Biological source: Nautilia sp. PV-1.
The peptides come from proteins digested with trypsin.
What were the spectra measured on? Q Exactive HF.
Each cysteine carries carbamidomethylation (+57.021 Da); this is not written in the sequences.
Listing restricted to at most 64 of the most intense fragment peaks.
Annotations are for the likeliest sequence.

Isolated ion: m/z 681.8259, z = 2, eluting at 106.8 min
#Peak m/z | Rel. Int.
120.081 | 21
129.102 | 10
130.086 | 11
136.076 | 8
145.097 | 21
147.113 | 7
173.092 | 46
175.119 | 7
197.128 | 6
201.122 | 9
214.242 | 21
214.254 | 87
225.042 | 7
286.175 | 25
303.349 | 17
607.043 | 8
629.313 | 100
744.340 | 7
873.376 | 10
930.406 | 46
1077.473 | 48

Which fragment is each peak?
175.119,y1
629.313,y5
744.340,y6
873.376,y7
930.406,y8
1077.473,y9
173.092,b2
286.175,b3
145.097,a2
120.081,imm F

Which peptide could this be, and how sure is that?
* TAIFGEDPNWGR: confident

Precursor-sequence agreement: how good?
Computed m/z 681.8255, giving +0.6 ppm error.